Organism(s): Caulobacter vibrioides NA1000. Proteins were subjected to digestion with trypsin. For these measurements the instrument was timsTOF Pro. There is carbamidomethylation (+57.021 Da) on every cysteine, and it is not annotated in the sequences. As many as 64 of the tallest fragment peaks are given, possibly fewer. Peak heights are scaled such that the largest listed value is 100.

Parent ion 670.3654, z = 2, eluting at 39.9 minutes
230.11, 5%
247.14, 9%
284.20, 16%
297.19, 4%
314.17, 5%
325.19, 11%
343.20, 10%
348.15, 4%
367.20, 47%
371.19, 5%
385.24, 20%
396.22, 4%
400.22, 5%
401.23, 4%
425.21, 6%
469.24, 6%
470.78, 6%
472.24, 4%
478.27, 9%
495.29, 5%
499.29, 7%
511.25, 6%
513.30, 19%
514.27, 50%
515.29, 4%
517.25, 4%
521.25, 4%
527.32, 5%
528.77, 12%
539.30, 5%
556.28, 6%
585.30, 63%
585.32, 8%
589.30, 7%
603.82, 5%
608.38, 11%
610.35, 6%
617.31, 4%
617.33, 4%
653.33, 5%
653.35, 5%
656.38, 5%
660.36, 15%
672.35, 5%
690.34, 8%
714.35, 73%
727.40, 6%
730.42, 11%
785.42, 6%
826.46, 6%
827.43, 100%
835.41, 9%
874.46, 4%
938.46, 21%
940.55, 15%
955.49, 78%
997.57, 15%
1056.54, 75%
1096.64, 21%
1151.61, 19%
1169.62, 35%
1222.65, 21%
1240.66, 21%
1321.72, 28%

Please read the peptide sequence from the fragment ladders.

A precursor at m/z 670.3654 with charge 2+ means a neutral mass of 1338.716 Da.

y series (read from the C-terminus; start 19.018, water plus a proton):
y ion 367.20: +348.18 = residues left unassigned
y ion 514.27: +147.07 = F
y ion 585.30: +71.03 = A
y ion 714.35: +129.05 = E
y ion 827.43: +113.08 = L/I
y ion 955.49: +128.06 = Q
y ion 1056.54: +101.05 = T
y ion 1169.62: +113.08 = L/I
y ion 1240.66: +71.04 = A
MH+ minus the last y ion: 99.06 = V

Reading the b ions from the N-terminus, with a proton (1.007) as the start:
b ion 284.20: +283.19 = residues left unassigned
b ion 385.24: +101.04 = T
b ion 513.30: +128.06 = Q
b ion 826.46: +313.16 = residues left unassigned

Combined: VALTQLEAF<gap 348.18>. These steps give only the mass of each gap. L = Leu or Ile.

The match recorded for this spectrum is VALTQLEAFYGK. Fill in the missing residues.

YGK weighs 348.180, for the gap of 348.18.
Calculated mass 1338.718 Da; observed 1338.716 Da.

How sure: 0.99
Annotated peaks:
- 827.43: y7
- 955.49: y8
- 1056.54: y9
- 714.35: y6
- 585.30: y5
- 514.27: y4
- 367.20: y3
- 1169.62: y10
- 1222.65: y11-H2O
- 1240.66: y11
- 938.46: y8-NH3
- 385.24: b4
- 513.30: b5
- 1151.61: y10-H2O
- 284.20: b3
- 528.77: y9^2
- 608.38: b6-H2O
- 325.19: int(LTQ-H2O)
- 343.20: int(LTQ)
- 826.46: b8
- 469.24: y8-H2O^2
- 230.11: int(TQ)
- 495.29: b5-H2O
- 371.19: int(QLE)
- 472.24: int(TQLE)